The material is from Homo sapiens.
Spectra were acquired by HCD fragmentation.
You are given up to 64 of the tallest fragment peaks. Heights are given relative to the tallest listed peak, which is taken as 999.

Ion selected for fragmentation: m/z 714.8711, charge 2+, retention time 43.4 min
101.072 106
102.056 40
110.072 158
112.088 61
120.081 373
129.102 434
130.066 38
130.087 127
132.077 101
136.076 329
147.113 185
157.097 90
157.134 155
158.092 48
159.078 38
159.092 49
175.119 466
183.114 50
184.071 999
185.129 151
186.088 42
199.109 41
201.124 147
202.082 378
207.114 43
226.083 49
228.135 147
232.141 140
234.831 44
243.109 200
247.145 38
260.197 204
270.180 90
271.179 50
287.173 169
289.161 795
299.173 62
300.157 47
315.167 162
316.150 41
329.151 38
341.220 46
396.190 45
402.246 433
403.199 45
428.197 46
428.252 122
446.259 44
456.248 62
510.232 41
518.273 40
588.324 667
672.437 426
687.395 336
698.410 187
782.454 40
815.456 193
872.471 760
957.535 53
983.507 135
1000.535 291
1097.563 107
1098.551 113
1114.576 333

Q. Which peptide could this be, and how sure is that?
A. [+43.0058]-SALNQGQVWIGGR [99%]

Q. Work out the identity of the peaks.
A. 175.119 = y1 | 232.141 = y2 | 289.161 = y3 | 402.246 = y4 | 588.324 = y5 | 687.395 = y6 | 815.456 = y7 | 872.471 = y8 | 1000.535 = y9 | 1114.576 = y10 | 202.082 = b2 | 315.167 = b3 | 158.092 = y1-NH3 | 983.507 = y9-NH3 | 1097.563 = y10-NH3 | 184.071 = b2-H2O | 287.173 = a3 | 157.134 = internal AL-CO | 185.129 = internal AL | 186.088 = internal QG | 228.135 = internal LN | 243.109 = internal NQ | 299.173 = internal ALN | 101.072 = Imm-Q | 112.088 = Imm-R-NH3 | 159.092 = Imm-W